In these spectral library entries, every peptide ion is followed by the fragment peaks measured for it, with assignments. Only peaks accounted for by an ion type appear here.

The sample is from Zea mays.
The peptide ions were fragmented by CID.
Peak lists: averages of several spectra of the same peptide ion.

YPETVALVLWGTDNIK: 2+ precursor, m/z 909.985
> 227.096	128 [internal PE]
> 261.120	139 [b2]
> 374.232	149 [y3]
> 390.158	313 [b3]
> 473.199	270 [b4-H2O]
> 489.263	306 [y4]
> 491.206	281 [b4]
> 498.246	199 [internal PETVA]
> 562.283	222 [a5]
> 572.260	212 [b5-H2O]
> 590.273	317 [b5]
> 611.333	352 [internal PETVAL]
> 647.327	685 [y6]
> 661.315	503 [b6]
> 746.388	185 [a7]
> 756.381	193 [b7-H2O]
> 774.391	516 [b7]
> 819.440	187 [y15-H2O²⁺]
> 828.443	166 [y15²⁺]
> 828.940	255 [y15²⁺ iso1]
> 833.403	1000 [y7]
> 855.453	310 [b8-H2O]
> 873.464	332 [b8]
> 874.464	349 [b8 iso1]
> 900.969	218 [precursor-H2O²⁺]
> 901.468	307 [precursor-NH3²⁺]
> 946.487	926 [y8]
> 986.542	199 [b9]
> 1045.552	711 [y9]
> 1158.633	316 [y10]
> 1159.639	393 [y10 iso1]
Certainty: 99%